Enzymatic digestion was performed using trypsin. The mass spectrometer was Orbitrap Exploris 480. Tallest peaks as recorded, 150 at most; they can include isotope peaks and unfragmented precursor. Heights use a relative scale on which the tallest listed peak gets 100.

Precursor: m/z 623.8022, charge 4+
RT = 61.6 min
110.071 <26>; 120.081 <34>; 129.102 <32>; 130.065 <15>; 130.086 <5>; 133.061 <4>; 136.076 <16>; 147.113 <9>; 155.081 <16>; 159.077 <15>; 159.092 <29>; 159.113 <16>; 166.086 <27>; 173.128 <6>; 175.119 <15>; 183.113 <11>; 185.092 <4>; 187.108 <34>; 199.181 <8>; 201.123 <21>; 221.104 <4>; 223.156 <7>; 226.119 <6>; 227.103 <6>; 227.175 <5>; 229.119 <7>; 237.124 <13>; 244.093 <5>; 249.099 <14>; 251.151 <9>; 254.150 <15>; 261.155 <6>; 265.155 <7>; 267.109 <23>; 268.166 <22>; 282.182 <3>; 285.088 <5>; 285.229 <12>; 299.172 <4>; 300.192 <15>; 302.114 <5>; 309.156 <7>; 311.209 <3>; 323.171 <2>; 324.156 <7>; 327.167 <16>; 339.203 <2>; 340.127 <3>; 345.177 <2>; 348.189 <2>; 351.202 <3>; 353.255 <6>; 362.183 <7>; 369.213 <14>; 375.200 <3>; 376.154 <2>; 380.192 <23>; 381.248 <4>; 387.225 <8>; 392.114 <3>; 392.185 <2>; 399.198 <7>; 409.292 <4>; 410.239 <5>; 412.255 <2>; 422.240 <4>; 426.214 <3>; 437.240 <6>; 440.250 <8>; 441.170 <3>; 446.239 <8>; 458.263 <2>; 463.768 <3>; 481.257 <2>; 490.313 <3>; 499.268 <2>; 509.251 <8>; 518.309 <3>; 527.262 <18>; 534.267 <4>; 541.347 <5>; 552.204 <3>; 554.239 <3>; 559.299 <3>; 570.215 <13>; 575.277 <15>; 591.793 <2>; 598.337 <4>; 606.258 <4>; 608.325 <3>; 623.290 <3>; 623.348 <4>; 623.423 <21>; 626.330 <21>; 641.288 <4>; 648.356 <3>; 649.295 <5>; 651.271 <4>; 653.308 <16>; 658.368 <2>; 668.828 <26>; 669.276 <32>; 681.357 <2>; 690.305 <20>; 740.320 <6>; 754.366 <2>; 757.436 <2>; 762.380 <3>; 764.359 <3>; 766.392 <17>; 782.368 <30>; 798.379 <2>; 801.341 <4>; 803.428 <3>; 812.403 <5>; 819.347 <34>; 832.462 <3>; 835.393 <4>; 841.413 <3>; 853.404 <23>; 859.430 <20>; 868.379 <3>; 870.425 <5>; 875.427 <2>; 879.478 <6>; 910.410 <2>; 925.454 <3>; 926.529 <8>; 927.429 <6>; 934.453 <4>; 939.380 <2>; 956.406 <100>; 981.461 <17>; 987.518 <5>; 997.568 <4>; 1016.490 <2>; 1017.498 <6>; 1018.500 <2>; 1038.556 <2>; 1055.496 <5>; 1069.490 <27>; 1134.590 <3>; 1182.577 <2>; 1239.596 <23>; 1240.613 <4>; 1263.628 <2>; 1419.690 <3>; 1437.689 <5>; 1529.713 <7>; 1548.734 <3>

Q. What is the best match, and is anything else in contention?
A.
1) EHIFVWDQTPGLIHEDEAAER (very strong, 99%)

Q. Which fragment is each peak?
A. 956.406 -> y8+, 819.347 -> y7+, 120.081 -> immonium F, 159.092 -> immonium W, 1069.490 -> y9+, 668.828 -> y12++, 110.071 -> immonium H, 1239.596 -> y11+, 267.109 -> b2+, 380.192 -> b3+, 268.166 -> internal PGL, 626.330 -> b5+, 690.305 -> y6+, 527.262 -> b4+, 327.167 -> internal QTP, 155.081 -> internal PG, 175.119 -> y1+, 575.277 -> y5+, 369.213 -> internal TPGL, 249.099 -> b2-H2O+, 251.151 -> internal HI, 199.181 -> internal LI-CO, 509.251 -> b4-H2O+, 446.239 -> y4+, 362.183 -> b3-H2O+, 309.156 -> internal QTP-H2O, 223.156 -> internal HI-CO, 927.429 -> b7+, 1437.689 -> y13+, 812.403 -> b6+, 227.175 -> internal LI, 244.093 -> internal DQ, 1055.496 -> b8+, 302.114 -> internal WD, 598.337 -> a5+, 801.341 -> y7-H2O+, 381.248 -> internal PGLI, 1419.690 -> y13-H2O+, 1548.734 -> y14-NH3+, 375.200 -> y3+, 518.309 -> internal PGLIH, 499.268 -> a4+, 1182.577 -> y10+, 939.380 -> y8-NH3+, 591.793 -> y10++
Likely co-fragmented peptide: LDM(+15.99)EVEFKPIDWNSK, 3+, precursor 622.97. Ions: 147.113 -> y1+, 229.119 -> b2+, 348.189 -> y3+, 376.154 -> b3+, 534.267 -> y4+, 649.295 -> y5+, 762.380 -> y6+, 859.430 -> y7+, 1134.590 -> y9+, 1263.628 -> y10+